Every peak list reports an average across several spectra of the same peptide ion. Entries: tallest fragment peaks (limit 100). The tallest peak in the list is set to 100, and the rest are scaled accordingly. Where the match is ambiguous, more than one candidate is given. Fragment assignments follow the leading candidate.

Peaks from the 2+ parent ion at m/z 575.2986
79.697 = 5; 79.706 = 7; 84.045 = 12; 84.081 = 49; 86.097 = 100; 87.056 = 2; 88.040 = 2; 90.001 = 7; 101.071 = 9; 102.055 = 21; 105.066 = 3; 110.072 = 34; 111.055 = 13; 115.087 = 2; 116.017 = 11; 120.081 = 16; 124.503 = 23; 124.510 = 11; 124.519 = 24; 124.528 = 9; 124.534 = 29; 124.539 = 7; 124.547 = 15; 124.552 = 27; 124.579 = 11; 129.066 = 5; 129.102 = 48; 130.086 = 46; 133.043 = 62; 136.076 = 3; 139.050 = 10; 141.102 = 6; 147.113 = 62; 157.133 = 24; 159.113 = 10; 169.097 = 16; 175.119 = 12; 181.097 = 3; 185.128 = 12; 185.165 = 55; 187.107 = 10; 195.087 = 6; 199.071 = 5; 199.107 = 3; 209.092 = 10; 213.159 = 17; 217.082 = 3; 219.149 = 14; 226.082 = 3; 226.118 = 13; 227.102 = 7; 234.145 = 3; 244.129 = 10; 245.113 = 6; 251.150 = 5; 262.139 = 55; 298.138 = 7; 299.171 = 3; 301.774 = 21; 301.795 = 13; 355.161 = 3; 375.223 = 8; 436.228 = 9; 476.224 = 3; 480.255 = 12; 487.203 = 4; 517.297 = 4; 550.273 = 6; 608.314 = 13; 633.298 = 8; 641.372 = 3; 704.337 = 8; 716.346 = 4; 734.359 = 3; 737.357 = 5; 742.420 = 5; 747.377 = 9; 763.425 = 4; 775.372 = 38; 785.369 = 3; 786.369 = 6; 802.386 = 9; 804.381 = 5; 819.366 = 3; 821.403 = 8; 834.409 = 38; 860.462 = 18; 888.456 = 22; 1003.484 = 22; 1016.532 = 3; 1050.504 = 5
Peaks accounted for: 86.097 (immonium L/I), 147.113 (y1), 262.139 (y2), 84.081 (immonium K-NH3), 129.102 (y1-H2O), 130.086 (y1-NH3), 775.372 (b7), 1003.484 (b9), 888.456 (b8), 860.462 (a8), 120.081 (immonium F), 219.149 (a2), 244.129 (y2-H2O), 747.377 (a7), 633.298 (b5), 704.337 (b6), 375.223 (y3), 245.113 (y2-NH3), 517.297 (y5), 88.040 (immonium D)
Ranked matches:
1. VFDRDAALDK (confidence 99%)
Calculated mass: 1148.5826 Da
Bond coverage: 5 of 9
Protein match: HTH-type transcriptional repressor ComR (comR, P75952)
Organism: Escherichia coli
Order taken from the database: V1-D5

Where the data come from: The analysed material came from Escherichia coli. Acquired with HCD fragmentation.